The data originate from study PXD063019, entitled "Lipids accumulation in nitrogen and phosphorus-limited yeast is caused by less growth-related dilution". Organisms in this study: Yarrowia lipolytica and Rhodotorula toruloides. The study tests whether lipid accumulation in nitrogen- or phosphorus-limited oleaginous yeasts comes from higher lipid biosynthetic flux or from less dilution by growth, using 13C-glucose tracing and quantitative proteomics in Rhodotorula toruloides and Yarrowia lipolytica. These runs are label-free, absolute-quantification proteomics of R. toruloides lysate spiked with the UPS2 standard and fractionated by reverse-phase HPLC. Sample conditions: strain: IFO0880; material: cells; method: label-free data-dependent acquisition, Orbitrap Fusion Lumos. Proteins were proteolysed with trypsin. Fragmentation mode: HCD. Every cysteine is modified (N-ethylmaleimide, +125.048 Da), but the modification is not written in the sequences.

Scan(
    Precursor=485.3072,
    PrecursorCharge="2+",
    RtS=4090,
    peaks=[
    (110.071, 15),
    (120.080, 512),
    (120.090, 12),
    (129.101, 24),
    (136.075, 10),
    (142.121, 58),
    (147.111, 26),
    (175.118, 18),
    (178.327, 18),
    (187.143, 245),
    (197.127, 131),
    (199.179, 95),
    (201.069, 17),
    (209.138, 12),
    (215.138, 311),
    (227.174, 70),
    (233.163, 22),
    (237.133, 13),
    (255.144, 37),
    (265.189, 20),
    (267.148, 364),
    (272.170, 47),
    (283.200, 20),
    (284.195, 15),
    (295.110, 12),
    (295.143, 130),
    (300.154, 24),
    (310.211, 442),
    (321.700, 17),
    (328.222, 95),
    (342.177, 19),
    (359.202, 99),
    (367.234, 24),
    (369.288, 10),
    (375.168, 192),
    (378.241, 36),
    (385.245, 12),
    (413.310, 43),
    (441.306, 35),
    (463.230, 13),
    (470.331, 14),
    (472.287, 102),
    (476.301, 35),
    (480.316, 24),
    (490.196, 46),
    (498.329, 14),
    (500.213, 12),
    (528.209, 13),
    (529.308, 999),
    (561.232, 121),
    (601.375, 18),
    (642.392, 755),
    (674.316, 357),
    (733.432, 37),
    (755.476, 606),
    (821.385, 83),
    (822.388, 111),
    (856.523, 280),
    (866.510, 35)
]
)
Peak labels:
175.118: y1
272.170: y2
359.202: y3
472.287: y4
529.308: y5
642.392: y6
321.700: y6++
755.476: y7
378.241: y7++
856.523: y8
215.138: b2
328.222: b3
441.306: b4
498.329: b5
255.144: y2-NH3
342.177: y3-NH3
197.127: b2-H2O
310.211: b3-H2O
480.316: b5-H2O
187.143: a2
413.310: a4
470.331: a5
476.301: precursor-H2O++
199.179: int IL-CO
227.174: int IL
284.195: int ILG
385.245: int TILG
Assignment: ITILGLSPR
Reliability: almost certain, 99%
Molecular formula: C44H80N12O12
Calculated monoisotopic mass: 968.6019 Da
Bonds covered: 8 of 8
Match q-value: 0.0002
Neutral mass: 968.600 Da
Probable co-eluting peptide: FFLADCK/2 at m/z 484.73, with y1 147.111, b2 295.143, y2 375.168, y3 490.196, y4 561.232, y5 674.316, y6 821.385